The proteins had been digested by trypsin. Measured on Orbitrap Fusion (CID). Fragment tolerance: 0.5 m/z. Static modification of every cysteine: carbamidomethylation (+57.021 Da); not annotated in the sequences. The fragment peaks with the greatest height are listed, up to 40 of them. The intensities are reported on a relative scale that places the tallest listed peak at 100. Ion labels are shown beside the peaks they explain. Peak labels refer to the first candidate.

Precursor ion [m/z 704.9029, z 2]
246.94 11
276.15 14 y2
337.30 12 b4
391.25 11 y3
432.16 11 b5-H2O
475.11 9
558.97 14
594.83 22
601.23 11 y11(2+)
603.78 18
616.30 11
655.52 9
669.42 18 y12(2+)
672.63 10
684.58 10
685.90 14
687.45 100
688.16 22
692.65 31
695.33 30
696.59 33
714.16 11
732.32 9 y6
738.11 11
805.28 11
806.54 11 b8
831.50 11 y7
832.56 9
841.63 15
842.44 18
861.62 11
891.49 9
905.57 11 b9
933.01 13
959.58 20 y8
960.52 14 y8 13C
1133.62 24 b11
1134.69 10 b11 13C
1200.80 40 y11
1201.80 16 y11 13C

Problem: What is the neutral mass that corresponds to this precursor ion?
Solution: It comes to 1407.791 Da, via (m/z − 1.00728) × 2.

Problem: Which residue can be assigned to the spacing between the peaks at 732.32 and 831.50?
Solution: Between the peaks lies a gap of 99.18, matching valine (V), for which the residue mass is 99.07.

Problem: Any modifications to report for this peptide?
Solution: None to report.

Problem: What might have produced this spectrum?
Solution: AHGALKVEVLDEK, 0.99